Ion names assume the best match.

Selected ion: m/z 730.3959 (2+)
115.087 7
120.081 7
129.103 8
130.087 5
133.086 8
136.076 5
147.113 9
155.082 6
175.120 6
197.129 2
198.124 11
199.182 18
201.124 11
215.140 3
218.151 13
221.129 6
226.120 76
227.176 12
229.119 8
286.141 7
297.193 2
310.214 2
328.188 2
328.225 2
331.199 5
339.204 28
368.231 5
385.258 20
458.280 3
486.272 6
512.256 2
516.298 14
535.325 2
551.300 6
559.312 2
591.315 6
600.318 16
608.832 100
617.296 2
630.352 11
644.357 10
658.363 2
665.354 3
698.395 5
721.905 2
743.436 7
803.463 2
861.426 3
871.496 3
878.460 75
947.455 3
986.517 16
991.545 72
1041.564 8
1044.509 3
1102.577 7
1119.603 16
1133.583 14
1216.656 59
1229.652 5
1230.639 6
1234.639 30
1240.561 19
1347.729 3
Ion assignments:
175.120 y1
385.258 y3
516.298 y4
644.357 y5
878.460 y7
991.545 y8
1119.603 y9
1216.656 y10
608.832 y10++
658.363 y11++
368.231 y3-NH3
861.426 y7-NH3
1102.577 y9-NH3
551.300 y9-H2O++
600.318 y10-NH3++
226.120 b3-H2O
197.129 int(VP)
339.204 int(PQL)
486.272 int(PQLF)
120.081 imm. F
Putative peptide: GSVPQLFSQMPIR (high, 99%)
Precursor error: +8.2 ppm | Intensity explained: 63% | Bond coverage: 9 of 12 | Source protein: DNA polymerase eta (POLH, Q9Y253) | Protein positions: 241-253 | Measured neutral mass: 1458.777 Da | Order not fixed by the main ion series: G1-S2, F7-S8, P11-I12

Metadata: Source organism: Homo sapiens. The data were collected using HCD fragmentation.